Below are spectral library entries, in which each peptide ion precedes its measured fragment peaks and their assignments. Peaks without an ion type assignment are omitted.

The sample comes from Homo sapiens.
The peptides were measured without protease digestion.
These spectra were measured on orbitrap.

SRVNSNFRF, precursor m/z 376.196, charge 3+
87.06 <39> <immonium N>
112.09 <4> <immonium R-NH3>
120.08 <100> <immonium F>
166.09 <32> <y1>
202.08 <4> <internal-NS>
214.12 <3> <internal-VN>
227.11 <44> <b2-NH3>
235.13 <3> <y3++>
244.14 <50> <b2>
272.65 <3> <b5++>
305.16 <5> <y2-NH3>
315.21 <11> <a3>
322.19 <54> <y2>
327.16 <3> <y5-NH3++>
343.21 <28> <b3>
429.26 <9> <a4>
457.25 <63> <b4>
469.26 <91> <y3>
472.74 <3> <b8-NH3++>
516.29 <8> <a5>
544.29 <17> <b5>
566.27 <30> <y4-NH3>
583.30 <24> <y4>
653.30 <16> <y5-NH3>
670.33 <11> <y5>
P(correct): 0.99

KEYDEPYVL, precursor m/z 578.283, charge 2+
84.04 <8> <immonium E-H2O>
84.08 <14> <immonium K-NH3>
86.10 <100> <immonium L/I>
102.06 <8> <immonium E>
132.10 <37> <y1>
136.08 <59> <immonium Y>
231.17 <15> <y2>
240.13 <6> <b2-H2O>
258.15 <3> <b2>
647.27 <6> <b5-H2O>
665.28 <36> <b5>
762.33 <19> <b6>
897.40 <16> <a7>
907.39 <8> <b7-H2O>
908.38 <61> <b7-NH3>
925.39 <82> <b7>
1007.44 <7> <b8-NH3>
1024.46 <15> <b8>
P(correct): 0.99

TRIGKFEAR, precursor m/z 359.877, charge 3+
84.05 <17> <immonium E-H2O>
84.08 <38> <immonium K-NH3>
86.10 <100> <immonium L/I>
102.06 <10> <immonium E>
120.08 <53> <immonium F>
175.12 <9> <y1>
186.12 <5> <b3++>
228.15 <2> <y2-H2O>
241.13 <6> <b2-NH3>
246.16 <17> <y2>
258.16 <7> <b2>
343.21 <6> <b6-H2O++>
352.22 <5> <b6++>
375.20 <22> <y3>
428.26 <10> <b4>
522.27 <30> <y4>
556.36 <17> <b5>
976.57 <23> <y8>
P(correct): 0.99